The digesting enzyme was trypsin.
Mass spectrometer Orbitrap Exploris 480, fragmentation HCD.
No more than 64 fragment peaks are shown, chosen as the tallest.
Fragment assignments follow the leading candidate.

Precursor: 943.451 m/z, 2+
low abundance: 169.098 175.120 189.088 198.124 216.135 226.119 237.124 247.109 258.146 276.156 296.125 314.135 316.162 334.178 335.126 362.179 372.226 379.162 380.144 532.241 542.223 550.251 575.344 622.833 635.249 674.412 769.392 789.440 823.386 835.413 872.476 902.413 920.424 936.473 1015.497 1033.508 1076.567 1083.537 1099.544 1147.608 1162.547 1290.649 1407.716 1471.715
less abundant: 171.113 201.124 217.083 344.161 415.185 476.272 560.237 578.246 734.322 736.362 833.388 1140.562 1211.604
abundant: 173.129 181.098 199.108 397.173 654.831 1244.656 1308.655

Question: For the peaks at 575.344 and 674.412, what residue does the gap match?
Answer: Subtraction gives 99.068, which matches the residue mass of valine (V) (99.068).

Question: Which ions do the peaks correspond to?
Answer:
276.156,y2
476.272,y4
575.344,y5
674.412,y6
789.440,y7
936.473,y8
1083.537,y9
1140.562,y10
1211.604,y11
1308.655,y12
654.831,y12²⁺
1471.715,y13
736.362,y13²⁺
835.413,y15²⁺
217.083,b2
314.135,b3
415.185,b4
578.246,b5
258.146,y2-H2O
872.476,y8-CH4SO
1076.567,y10-CH4SO
1147.608,y11-CH4SO
1244.656,y12-CH4SO
1290.649,y12-H2O
622.833,y12-CH4SO²⁺
1407.716,y13-CH4SO
296.125,b3-H2O
397.173,b4-H2O
560.237,b5-H2O
189.088,a2
550.251,a5
169.098,int PA
171.113,int PT-CO
173.129,int SI-CO
181.098,int PT-H2O
199.108,int PT
201.124,int SI
226.119,int PAG
635.249,int PAGFM(ox)D

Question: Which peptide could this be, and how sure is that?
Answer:
1) TDPTYPAGFM(ox)DVVSIEK 99%